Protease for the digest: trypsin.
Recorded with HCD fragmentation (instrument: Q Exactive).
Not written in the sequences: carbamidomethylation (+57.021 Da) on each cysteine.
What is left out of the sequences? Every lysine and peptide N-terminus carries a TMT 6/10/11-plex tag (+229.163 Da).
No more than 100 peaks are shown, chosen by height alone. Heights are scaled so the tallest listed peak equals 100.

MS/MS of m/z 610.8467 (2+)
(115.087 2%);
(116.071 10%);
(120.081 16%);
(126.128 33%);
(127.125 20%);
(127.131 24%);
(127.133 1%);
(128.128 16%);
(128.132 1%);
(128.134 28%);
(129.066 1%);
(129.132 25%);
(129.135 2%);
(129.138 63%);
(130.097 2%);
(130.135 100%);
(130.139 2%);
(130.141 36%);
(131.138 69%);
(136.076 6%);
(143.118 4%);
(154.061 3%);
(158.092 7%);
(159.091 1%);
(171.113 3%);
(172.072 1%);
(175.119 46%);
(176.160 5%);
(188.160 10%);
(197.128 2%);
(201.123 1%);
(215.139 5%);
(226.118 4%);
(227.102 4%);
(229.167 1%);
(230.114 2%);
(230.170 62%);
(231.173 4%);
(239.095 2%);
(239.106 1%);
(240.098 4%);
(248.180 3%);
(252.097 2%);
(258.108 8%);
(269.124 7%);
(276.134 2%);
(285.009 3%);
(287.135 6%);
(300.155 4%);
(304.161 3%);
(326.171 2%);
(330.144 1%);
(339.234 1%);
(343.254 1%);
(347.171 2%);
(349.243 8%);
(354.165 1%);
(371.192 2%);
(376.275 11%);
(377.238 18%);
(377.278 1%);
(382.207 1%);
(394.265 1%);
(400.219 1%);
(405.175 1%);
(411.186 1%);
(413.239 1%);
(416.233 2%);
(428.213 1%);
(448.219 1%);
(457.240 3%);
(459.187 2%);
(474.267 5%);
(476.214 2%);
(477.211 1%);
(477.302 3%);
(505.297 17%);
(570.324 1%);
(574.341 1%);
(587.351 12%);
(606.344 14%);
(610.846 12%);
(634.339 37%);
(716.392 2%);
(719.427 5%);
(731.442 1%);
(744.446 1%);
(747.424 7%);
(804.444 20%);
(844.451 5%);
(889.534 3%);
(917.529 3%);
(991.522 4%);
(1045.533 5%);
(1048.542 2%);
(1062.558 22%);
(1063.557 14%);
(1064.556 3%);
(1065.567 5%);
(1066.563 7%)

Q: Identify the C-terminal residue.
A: It is arginine (R).

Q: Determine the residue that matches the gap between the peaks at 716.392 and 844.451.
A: The residue mass of glutamine (Q) is 128.059, which matches the gap of 128.059.

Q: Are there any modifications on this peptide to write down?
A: No modifications to list.

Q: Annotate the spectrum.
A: 175.119 -> y1, 304.161 -> y2, 474.267 -> y4, 587.351 -> y5, 716.392 -> y6, 844.451 -> y7, 377.238 -> b1, 505.297 -> b2, 634.339 -> b3, 747.424 -> b4, 804.444 -> b5, 917.529 -> b6, 158.092 -> y1-NH3, 287.135 -> y2-NH3, 400.219 -> y3-NH3, 457.240 -> y4-NH3, 570.324 -> y5-NH3, 349.243 -> a1, 477.302 -> a2, 606.344 -> a3, 719.427 -> a4, 889.534 -> a6, 610.846 -> precursor 2+, 143.118 -> internal-IG-CO, 171.113 -> internal-IG, 230.114 -> internal-QE-CO, 240.098 -> internal-QE-H2O, 258.108 -> internal-QE, 300.155 -> internal-EIG, 371.192 -> internal-QEI, 413.239 -> internal-EIGL, 428.213 -> internal-QEIG, 120.081 -> F immonium, 230.170 -> tag ion, 126.128 -> tag reporter, 127.125 -> tag reporter, 127.131 -> tag reporter, 127.133 -> tag reporter, 128.128 -> tag reporter, 128.132 -> tag reporter, 128.134 -> tag reporter, 129.132 -> tag reporter, 129.135 -> tag reporter, 129.138 -> tag reporter, 130.135 -> tag reporter, 130.139 -> tag reporter, 130.141 -> tag reporter, 131.138 -> tag reporter, 231.173 -> tag ion isotope

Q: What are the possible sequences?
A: FQEIGLER (very strong, 99%)

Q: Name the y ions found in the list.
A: y1, y2, y4, y5, y6 and y7.

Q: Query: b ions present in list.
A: b1, b2, b3, b4, b5 and b6.

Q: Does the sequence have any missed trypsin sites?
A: Missed sites: 0.